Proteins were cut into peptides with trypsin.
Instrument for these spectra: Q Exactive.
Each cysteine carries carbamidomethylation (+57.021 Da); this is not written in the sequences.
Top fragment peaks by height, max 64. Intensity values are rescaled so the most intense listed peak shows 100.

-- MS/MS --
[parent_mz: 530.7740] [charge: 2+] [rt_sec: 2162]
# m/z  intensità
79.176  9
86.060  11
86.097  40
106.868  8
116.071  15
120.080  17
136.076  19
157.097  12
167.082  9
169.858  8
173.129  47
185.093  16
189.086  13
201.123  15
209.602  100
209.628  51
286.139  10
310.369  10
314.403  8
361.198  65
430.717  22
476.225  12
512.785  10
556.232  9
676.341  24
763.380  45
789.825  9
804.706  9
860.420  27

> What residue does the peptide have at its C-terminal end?
R = arginine.

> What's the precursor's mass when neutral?
It is 1059.533 Da, since (m/z − 1.00728) × 2 gives that value.

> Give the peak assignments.
361.198 y2 +WR; 476.225 y3 +D; 676.341 y5 +TV; 763.380 y6 +S; 860.420 y7 +P; 430.717 y7++; 201.123 b2 +SI; 173.129 a2; 157.097 int. PS-CO; 167.082 int. PS-H2O; 185.093 int. PS; 189.086 int. ST; 286.139 int. PST; 86.097 immonium L/I

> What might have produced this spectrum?
SIPSTVDWR
Match confidence: 99%

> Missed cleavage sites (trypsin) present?
Count: 0.

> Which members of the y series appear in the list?
y2, y3, y5, y6 and y7.